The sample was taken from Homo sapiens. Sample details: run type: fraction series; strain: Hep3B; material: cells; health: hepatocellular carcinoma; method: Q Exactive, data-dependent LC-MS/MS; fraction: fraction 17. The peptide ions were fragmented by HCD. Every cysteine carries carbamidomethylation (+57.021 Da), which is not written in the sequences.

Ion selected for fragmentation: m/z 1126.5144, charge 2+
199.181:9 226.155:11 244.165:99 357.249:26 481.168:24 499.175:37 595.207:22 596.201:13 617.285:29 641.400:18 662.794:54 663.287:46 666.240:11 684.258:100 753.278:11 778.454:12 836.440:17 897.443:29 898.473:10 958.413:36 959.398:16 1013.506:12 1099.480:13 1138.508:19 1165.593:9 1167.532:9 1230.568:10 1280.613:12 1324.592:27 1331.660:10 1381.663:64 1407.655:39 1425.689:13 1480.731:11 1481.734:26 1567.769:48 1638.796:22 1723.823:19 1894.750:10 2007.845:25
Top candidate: [Acetyl]-QGGNTNASVTDEEEHGNILPK
Conf.: 0.90
Theoretical neutral mass: 2251.0353 Da
Precursor mass error: -9.3 ppm
Share of listed intensity explained: 32%
Organism: Homo sapiens
Residues whose order the peaks leave open: Q1-N6, G16-I18, P20-K21
Assigned peaks: [(226.155, "y(2)-H2O"), (244.165, "y(2)"), (357.249, "y(3)"), (641.400, "y(6)"), (778.454, "y(7)"), (1165.593, "y(10)"), (1280.613, "y(11)"), (1381.663, "y(12)"), (1480.731, "y(13)"), (1567.769, "y(14)"), (1638.796, "y(15)")]